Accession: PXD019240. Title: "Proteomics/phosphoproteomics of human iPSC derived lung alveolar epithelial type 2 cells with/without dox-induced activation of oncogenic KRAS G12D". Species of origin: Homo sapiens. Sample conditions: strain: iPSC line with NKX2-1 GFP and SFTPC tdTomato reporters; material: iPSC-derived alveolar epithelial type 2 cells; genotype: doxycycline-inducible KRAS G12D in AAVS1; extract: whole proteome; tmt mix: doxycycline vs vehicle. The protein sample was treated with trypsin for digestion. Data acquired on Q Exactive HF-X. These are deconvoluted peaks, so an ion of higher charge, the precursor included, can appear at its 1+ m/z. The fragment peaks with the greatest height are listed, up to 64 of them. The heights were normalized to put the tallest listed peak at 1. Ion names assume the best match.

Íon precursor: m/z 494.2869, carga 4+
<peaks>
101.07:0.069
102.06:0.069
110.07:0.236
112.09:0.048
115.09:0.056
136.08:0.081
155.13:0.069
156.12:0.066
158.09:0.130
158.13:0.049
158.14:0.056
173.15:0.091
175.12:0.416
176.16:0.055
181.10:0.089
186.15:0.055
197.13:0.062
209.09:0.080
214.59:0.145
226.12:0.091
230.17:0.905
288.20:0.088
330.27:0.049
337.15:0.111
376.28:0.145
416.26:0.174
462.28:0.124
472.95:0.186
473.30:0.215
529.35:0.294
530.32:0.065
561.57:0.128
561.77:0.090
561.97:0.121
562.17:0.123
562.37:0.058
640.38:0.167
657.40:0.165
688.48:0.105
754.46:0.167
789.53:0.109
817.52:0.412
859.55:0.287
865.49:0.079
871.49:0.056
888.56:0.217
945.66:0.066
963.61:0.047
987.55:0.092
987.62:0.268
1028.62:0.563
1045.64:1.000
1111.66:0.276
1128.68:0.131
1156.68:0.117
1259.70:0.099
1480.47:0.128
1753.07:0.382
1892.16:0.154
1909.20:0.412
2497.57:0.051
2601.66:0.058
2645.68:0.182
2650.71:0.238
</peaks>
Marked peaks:
  175.12 y1+ +R
  288.20 y2+ +I
  416.26 y3+ +Q
  529.35 y4+ +L
  657.40 y5+ +Q
  754.46 y6+ +P
  688.48 b2+ +[TMT6plex]-TK[TMT6plex]
  817.52 b3+ +E
  888.56 b4+ +A
  473.30 b5++ +G
  158.09 y1-NH3+
  640.38 y5-NH3+
  865.49 y7-NH3+
  1028.62 b6-CH4SO+
  1156.68 b7-CH4SO+
  789.53 a3+
  101.07 imm. Q
  102.06 imm. E
  112.09 imm. R-NH3
  230.17 whole tag
Ranking:
#1 [TMT6plex]-TK[TMT6plex]EAGM[Oxidation]QPQLQIR - secure
Mods: a TMT 6/10/11-plex tag on the N-terminus, a TMT 6/10/11-plex tag on K2 and oxidation on M6; Formula: C79[13C]8H150N22[15N]2O25S; Mass error: +2.6 ppm; Matched intensity: 41%; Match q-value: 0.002; Precursor neutral mass: 1973.118 Da